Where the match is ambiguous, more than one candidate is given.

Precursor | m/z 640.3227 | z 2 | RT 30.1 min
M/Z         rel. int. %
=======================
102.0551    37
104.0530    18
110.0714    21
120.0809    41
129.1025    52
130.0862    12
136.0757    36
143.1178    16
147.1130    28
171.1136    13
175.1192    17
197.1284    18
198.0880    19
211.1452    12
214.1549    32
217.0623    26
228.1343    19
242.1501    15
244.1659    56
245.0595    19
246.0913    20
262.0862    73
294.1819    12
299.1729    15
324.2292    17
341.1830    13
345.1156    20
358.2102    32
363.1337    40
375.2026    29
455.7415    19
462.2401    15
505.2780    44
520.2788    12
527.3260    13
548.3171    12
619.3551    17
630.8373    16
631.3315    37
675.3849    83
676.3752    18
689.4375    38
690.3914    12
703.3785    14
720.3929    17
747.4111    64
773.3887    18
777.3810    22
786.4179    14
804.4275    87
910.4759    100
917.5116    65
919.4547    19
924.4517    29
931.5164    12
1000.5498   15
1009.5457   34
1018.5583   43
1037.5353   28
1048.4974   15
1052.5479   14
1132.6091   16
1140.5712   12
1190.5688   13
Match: M(ox)NTLEGIFNPK (0.99)
Error: +2.4 ppm | Bond coverage: 9 of 10 | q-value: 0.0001 | Order taken from the database: G6-I7
Fragment annotation:
imm(E)	102.0551
imm(M)	104.0530
imm(F)	120.0809
y1-H2O+	129.1025
y1-NH3+	130.0862
y1+	147.1130
b2-CH4SO+	198.0880
y2+	244.1659
b2-NH3+	245.0595
b2+	262.0862
y3-NH3+	341.1830
y3+	358.2102
b3+	363.1337
int. IFN	375.2026
y4+	505.2780
y6+	675.3849
y7-H2O+	786.4179
y7+	804.4275
y8+	917.5116
y9-H2O+	1000.5498
y9+	1018.5583
y10+	1132.6091

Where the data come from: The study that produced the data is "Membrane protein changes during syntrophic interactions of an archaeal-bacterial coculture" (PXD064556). Organisms in this study: Nitratidesulfovibrio vulgaris str. Hildenborough and Methanococcus maripaludis S2. Experimental condition: treatment: monoculture; material: whole cells; medium: CCMA medium, anaerobic, 37 °C; time: stationary phase. Proteins were digested with trypsin. How were the spectra acquired? On Orbitrap Exploris 480, using HCD.